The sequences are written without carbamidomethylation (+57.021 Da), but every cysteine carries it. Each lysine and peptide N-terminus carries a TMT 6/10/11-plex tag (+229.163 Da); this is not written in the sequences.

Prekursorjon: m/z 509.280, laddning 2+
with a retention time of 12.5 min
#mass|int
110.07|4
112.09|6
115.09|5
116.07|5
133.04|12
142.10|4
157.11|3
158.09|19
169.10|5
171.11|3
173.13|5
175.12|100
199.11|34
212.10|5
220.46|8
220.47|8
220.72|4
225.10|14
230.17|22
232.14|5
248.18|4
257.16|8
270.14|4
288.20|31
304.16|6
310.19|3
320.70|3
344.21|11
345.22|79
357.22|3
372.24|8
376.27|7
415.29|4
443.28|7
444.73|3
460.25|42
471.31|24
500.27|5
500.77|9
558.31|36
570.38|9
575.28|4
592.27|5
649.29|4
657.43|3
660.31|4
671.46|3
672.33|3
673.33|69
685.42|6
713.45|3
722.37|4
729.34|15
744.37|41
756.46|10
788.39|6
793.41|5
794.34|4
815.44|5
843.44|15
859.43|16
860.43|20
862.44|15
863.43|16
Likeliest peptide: NVDDAVR (confidence 0.99)
PTMs: only the fixed ones; Theoretical neutral mass: 1016.5454 Da; Precursor neutral mass: 1016.545 Da; Residues whose order the peaks leave open: none
Fragment annotation: 175.12 [y1], 345.22 [y3], 460.25 [y4], 575.28 [y5], 344.21 [b1], 443.28 [b2], 558.31 [b3], 673.33 [b4], 744.37 [b5], 843.44 [b6], 157.11 [y1-H2O], 158.09 [y1-NH3], 257.16 [y2-NH3], 415.29 [a2], 815.44 [a6], 500.27 [prec-H2O^2+], 500.77 [prec-NH3^2+], 171.11 [AV internal], 112.09 [Imm-R-NH3], 230.17 [tag ion]
Probably mixed in: AAVVCGSGGSSEGR, 3+, precursor 508.25. Ions: 232.14 [y2], 372.24 [b2], 471.31 [b3], 570.38 [b4], 592.27 [y6], 649.29 [y7]

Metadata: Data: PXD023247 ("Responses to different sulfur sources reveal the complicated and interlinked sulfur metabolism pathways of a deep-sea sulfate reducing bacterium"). The material is from Oceanidesulfovibrio marinus. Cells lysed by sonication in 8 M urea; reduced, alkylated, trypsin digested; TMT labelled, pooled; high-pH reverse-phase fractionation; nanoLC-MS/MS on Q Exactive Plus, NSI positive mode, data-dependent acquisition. Experimental condition: run type: fraction series; strain: CS1; material: cells. The sample was digested using trypsin. Instrument: Q Exactive Plus (fragmentation by HCD).